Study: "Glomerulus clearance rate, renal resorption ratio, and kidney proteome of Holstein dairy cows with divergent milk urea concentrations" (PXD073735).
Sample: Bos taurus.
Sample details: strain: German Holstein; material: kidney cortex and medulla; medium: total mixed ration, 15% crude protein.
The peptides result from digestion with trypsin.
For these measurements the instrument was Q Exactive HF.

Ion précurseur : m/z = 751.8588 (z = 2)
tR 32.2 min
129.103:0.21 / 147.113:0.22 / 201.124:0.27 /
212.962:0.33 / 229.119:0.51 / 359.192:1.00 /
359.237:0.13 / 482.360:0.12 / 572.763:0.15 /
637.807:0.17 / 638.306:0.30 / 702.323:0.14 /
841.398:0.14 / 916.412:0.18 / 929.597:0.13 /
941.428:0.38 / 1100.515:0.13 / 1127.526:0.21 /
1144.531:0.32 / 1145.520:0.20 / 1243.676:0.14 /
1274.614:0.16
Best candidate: VEFSVTHTQDPDK [firm, 99%]
Formula: C65H99N17O24
Calculated monoisotopic mass: 1501.7049 Da
Mass error: -1.2 ppm
Share of listed intensity explained: 67%
Bonds covered: 6 of 12
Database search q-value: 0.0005
Annotated peaks:
mz,ion
359.192,y3
229.119,b2
941.428,y8
1144.531,b10
201.124,a2
147.113,y1
129.103,y1-H2O
1127.526,y10
637.807,y11++
1274.614,y11
572.763,b10++
702.323,y12++